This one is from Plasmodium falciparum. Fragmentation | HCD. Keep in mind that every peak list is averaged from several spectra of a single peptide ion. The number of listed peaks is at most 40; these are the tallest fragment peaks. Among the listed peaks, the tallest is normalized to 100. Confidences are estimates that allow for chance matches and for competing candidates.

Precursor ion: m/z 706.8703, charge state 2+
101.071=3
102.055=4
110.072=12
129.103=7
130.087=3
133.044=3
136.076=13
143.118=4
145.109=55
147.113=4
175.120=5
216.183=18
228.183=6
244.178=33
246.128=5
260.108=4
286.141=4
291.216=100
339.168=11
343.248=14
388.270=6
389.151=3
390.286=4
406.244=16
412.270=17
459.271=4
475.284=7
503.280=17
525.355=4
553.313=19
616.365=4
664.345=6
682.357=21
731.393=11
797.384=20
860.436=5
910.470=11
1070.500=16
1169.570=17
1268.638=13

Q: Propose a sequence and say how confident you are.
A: (+144.10)-VVC(+57.02)IDEFDK(+144.10)
Chance of being right: 99%

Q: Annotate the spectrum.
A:
291.216	y1
145.109	cleaved tag
244.178	b1
682.357	y4
797.384	y5
553.313	y3
216.183	a1
1169.570	y8
503.280	b3
1070.500	y7
406.244	y2
343.248	b2
731.393	b5
910.470	y6
475.284	a3
664.345	y4-H2O
860.436	b6
616.365	b4
260.108	internal-VC(+57.02)
102.055	immonium E
389.151	internal-C(+57.02)ID
133.044	immonium C(cam)